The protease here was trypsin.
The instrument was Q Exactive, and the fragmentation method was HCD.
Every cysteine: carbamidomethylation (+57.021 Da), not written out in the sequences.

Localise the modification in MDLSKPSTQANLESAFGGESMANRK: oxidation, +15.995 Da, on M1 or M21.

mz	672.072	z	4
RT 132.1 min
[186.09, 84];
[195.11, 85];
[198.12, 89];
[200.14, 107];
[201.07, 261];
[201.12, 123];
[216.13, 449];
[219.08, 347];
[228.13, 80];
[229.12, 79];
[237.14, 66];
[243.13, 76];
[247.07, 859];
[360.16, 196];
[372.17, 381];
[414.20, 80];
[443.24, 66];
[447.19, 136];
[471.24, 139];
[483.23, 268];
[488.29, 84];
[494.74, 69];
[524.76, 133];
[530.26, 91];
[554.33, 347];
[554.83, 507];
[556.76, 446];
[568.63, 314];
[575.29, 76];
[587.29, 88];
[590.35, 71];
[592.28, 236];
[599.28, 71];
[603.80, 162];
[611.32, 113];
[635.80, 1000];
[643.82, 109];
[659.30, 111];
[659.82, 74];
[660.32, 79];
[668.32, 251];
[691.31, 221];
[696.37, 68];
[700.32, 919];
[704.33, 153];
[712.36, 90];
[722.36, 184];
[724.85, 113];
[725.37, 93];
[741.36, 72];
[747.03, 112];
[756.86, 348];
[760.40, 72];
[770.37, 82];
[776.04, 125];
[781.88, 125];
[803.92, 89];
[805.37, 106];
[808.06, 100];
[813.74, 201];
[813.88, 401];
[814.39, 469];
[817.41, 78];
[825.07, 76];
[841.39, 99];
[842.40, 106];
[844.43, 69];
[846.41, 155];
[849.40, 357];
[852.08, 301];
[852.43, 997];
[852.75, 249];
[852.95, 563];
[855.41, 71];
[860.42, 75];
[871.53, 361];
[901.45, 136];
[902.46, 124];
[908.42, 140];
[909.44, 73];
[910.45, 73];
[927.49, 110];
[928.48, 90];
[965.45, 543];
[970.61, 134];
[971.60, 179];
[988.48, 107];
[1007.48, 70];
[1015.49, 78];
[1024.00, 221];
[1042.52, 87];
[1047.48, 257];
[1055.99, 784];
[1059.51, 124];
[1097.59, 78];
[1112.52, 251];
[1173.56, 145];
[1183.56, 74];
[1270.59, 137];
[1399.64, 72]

b2 at 247.07, y12^2 at 635.80 and y13^2 at 700.32 can be matched with the modification on M21, but not with it on M1. It is on M21, making the peptide MDLSKPSTQANLESAFGGESM(ox)ANRK.

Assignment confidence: confident, 99%
Annotation: 488.29 is y4; 722.36 is y6; 908.42 is y8; 965.45 is y9; 483.23 is y9^2; 1112.52 is y10; 556.76 is y10^2; 1183.56 is y11; 592.28 is y11^2; 1270.59 is y12; 635.80 is y12^2; 1399.64 is y13; 700.32 is y13^2; 756.86 is y14^2; 813.88 is y15^2; 849.40 is y16^2; 1007.48 is y19^2; 1055.99 is y20^2; 704.33 is y20^3; 747.03 is y21^3; 776.04 is y22^3; 813.74 is y23^3; 852.08 is y24^3; 247.07 is b2; 360.16 is b3; 447.19 is b4; 575.29 is b5; 860.42 is b8; 988.48 is b9; 494.74 is b9^2; 1059.51 is b10; 530.26 is b10^2; 1173.56 is b11; 587.29 is b11^2; 643.82 is b12^2; 844.43 is y8-64; 901.45 is y9-64; 524.76 is y10-64^2; 603.80 is y12-64^2; 668.32 is y13-64^2; 691.31 is y13-18^2; 781.88 is y15-64^2; 805.37 is y15-17^2; 817.41 is y16-64^2; 1024.00 is y20-64^2; 1047.48 is y20-17^2; 741.36 is b7-18; 842.40 is b8-18; 219.08 is a2; 186.09 is int(AN); 198.12 is int(SK-18); 200.14 is int(NL-28); 201.12 is int(LS); 216.13 is int(SK); 228.13 is int(NL); 229.12 is int(DL); 243.13 is int(LE); 414.20 is int(PSTQ); 599.28 is int(PSTQAN); 814.39 is y15^2 isotope